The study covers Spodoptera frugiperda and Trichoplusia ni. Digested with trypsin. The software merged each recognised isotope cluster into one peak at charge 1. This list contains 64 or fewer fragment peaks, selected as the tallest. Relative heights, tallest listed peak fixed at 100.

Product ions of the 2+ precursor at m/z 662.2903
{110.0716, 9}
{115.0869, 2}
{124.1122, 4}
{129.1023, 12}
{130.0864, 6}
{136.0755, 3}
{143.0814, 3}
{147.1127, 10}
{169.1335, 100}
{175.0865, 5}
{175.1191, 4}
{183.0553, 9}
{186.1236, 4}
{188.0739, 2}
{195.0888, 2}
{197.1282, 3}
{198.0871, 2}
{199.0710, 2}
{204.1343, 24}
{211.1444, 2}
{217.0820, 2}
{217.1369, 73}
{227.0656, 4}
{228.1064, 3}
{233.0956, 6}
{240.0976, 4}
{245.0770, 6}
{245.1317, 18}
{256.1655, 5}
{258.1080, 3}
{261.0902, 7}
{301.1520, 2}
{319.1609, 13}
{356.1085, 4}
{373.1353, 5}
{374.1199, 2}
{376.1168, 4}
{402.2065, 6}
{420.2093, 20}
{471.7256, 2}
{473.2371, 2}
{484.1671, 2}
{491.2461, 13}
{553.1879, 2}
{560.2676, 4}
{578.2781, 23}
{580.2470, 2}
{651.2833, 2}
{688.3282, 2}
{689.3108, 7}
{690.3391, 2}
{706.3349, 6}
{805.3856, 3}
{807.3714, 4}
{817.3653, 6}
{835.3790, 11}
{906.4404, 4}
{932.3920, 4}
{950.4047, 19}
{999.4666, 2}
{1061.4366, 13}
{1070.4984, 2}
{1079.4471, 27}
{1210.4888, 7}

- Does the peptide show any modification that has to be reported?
  Nope.

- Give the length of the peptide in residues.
  12 residues.

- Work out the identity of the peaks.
  147.1127 = y1 +K | 204.1343 = y2 +G | 319.1609 = y3 +D | 420.2093 = y4 +T | 491.2461 = y5 +A | 578.2781 = y6 +S | 706.3349 = y7 +Q | 835.3790 = y8 +E | 950.4047 = y9 +D | 1079.4471 = y10 +E | 1210.4888 = y11 +M | 245.1317 = b2 +LM | 129.1023 = y1-H2O | 130.0864 = y1-NH3 | 186.1236 = y2-H2O | 301.1520 = y3-H2O | 473.2371 = y5-H2O | 560.2676 = y6-H2O | 688.3282 = y7-H2O | 689.3108 = y7-NH3 | 817.3653 = y8-H2O | 932.3920 = y9-H2O | 1061.4366 = y10-H2O | 217.1369 = a2 | 199.0710 = internal TD-H2O | 217.0820 = internal TD | 227.0656 = internal ED-H2O | 233.0956 = internal ME-CO | 240.0976 = internal EQ-H2O | 245.0770 = internal ED | 258.1080 = internal EQ | 261.0902 = internal ME | 356.1085 = internal EDE-H2O | 373.1353 = internal DEQ | 374.1199 = internal EDE | 376.1168 = internal MED

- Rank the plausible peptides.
  LMEDEQSATDGK
Match confidence: near certain, 99%